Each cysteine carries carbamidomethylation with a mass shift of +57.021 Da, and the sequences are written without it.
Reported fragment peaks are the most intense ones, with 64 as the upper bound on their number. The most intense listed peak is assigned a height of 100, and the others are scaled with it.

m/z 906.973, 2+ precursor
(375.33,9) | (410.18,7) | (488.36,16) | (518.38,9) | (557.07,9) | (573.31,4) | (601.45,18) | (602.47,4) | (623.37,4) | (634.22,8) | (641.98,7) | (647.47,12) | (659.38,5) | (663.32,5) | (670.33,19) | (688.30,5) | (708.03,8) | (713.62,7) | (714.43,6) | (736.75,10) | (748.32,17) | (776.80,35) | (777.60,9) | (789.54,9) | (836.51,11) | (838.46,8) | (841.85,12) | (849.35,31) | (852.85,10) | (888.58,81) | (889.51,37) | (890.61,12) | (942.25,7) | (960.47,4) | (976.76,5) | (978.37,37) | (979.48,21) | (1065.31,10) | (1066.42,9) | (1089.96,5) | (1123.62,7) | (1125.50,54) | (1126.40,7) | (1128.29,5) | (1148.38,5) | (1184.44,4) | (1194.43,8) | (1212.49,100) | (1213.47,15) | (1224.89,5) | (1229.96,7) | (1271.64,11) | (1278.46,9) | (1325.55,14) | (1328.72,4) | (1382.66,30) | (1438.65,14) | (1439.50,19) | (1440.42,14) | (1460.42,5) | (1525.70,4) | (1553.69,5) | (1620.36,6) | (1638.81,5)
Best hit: no peptide assigned

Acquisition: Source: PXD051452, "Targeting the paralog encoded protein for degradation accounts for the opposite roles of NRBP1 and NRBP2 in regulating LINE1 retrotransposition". Species of origin: Homo sapiens. Recorded for this sample: strain: MCF-7; material: cells; extract: immunoprecipitate, in-gel trypsin digest. Proteins were proteolysed with trypsin. MS2 resolution: low (0.5 m/z tolerance).